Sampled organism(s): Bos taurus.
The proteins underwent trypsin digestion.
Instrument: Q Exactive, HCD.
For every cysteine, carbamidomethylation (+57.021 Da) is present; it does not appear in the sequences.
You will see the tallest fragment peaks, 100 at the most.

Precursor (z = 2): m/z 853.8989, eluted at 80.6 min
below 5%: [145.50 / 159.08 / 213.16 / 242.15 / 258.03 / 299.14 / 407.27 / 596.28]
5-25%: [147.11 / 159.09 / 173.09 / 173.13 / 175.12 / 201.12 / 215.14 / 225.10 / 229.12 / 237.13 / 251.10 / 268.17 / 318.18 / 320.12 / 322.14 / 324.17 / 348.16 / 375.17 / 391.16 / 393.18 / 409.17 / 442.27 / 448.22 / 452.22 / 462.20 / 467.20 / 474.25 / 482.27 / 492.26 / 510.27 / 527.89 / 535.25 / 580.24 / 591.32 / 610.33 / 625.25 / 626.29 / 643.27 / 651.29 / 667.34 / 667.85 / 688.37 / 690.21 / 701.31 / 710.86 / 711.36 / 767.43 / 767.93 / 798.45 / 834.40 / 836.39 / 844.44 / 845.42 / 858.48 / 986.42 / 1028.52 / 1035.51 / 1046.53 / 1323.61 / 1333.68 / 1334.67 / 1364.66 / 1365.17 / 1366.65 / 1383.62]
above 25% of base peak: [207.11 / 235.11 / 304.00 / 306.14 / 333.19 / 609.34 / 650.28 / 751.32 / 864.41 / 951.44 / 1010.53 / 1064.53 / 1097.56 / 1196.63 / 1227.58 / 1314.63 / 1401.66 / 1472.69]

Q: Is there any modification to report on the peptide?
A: None to report.

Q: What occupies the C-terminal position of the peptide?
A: Lysine, K.

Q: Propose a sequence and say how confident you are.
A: YAASSYLSLTDSDWK
Chance of being right: 0.99
Alternative assignments: nothing close

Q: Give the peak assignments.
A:
| m/z | ion |
|---|---|
| 147.11 | y1 |
| 159.08 | internal-AS |
| 159.09 | immonium W |
| 173.13 | internal-LS-28 |
| 201.12 | internal-LS |
| 207.11 | a2 |
| 215.14 | internal-LT |
| 235.11 | b2 |
| 251.10 | internal-SY |
| 306.14 | b3 |
| 333.19 | y2 |
| 375.17 | b4-18 |
| 393.18 | b4 |
| 409.17 | internal-ASSY |
| 448.22 | y3 |
| 462.20 | b5-18 |
| 535.25 | y4 |
| 625.25 | b6-18 |
| 643.27 | b6 |
| 650.28 | y5 |
| 751.32 | y6 |
| 864.41 | y7 |
| 951.44 | y8 |
| 1064.53 | y9 |
| 1227.58 | y10 |
| 1314.63 | y11 |
| 1401.66 | y12 |
| 1472.69 | y13 |

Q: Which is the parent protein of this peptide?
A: Ig-like domain-containing protein (A0A3Q1LT19), residues 66 to 80; it is shared, with other genes numbering 1.

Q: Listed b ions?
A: b2, b3, b4 and b6.

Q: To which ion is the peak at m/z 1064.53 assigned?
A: For m/z 1064.53, the assignment is y9: the last 9 residues (LSLTDSDWK), charge 1+.

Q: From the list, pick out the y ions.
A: y1, y2, y3, y4, y5, y6, y7, y8, y9, y10, y11, y12 and y13.